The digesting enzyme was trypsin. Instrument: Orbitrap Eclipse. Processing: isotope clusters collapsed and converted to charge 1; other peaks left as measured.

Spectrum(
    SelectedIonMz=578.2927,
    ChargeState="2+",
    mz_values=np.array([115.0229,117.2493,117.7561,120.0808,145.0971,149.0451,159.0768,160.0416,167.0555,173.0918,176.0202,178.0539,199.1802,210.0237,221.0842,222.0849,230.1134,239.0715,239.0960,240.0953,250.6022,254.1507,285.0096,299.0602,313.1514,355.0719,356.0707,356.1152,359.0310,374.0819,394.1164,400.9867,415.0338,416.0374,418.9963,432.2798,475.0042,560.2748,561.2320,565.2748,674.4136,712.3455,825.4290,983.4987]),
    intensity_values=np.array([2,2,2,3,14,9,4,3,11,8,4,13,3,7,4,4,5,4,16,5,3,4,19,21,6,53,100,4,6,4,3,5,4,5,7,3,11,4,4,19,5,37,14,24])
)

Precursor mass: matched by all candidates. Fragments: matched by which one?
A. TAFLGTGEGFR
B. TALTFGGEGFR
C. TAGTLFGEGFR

TAGTLFGEGFR, labeled C. The counts of b and y ions that match are 3 for A, 3 for B and 6 for C.

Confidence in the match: confident
Peaks accounted for: 120.08 -> Imm-F, 145.10 -> a2, 173.09 -> b2, 230.11 -> b3, 313.15 -> b4-18, 565.27 -> y5, 712.35 -> y6, 825.43 -> y7, 983.50 -> y9